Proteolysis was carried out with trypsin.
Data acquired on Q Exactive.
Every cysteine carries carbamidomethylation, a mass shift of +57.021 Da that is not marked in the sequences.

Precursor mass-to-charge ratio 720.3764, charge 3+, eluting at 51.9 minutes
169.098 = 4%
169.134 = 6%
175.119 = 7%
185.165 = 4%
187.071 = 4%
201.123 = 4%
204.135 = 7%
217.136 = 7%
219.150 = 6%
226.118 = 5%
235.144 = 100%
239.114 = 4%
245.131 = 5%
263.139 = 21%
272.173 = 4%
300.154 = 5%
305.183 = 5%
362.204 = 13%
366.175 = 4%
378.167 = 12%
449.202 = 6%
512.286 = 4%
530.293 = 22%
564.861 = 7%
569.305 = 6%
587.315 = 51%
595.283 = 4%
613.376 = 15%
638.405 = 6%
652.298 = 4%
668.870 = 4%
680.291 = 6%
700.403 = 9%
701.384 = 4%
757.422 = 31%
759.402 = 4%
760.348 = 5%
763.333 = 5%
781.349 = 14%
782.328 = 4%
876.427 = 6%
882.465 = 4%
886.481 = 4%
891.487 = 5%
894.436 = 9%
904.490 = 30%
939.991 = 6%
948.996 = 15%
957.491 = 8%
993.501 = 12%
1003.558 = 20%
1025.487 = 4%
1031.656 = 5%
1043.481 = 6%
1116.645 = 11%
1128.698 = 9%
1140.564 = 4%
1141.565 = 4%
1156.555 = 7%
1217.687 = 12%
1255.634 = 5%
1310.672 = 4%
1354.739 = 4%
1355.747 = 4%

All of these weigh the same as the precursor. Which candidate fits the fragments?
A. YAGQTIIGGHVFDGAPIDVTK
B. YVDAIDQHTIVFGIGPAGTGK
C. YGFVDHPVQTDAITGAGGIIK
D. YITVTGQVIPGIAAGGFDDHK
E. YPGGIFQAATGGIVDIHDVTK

B, peptide YVDAIDQHTIVFGIGPAGTGK. Matched b and y ions by option: 0 for A, 20 for B, 2 for C, 0 for D and 0 for E.

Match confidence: 99%
Marked peaks: 235.144 (a(2)) | 587.315 (y(7)) | 757.422 (y(9)) | 904.490 (y(10)) | 530.293 (y(6)) | 263.139 (b(2)) | 1003.558 (y(11)) | 948.996 (y(19)^2+) | 362.204 (y(4)) | 378.167 (b(3)) | 1217.687 (y(13)) | 1116.645 (y(12)) | 700.403 (y(8)) | 1156.555 (b(10)) | 204.135 (y(2)) | 449.202 (b(4)) | 569.305 (y(7)-H2O) | 939.991 (y(19)-H2O^2+) | 1043.481 (b(9)) | 305.183 (y(3)) | 1255.634 (b(11)) | 891.487 (y(18)^2+) | 226.118 (int. GPA) | 300.154 (int. DAI) | 245.131 (b(2)-H2O) | 169.098 (int. PA) | 1355.747 (y(14) isotope) | 1354.739 (y(14)) | 668.870 (y(14)-H2O^2+) | 886.481 (y(10)-H2O) | 239.114 (int. HT) | 512.286 (y(6)-H2O) | 187.071 (int. DA)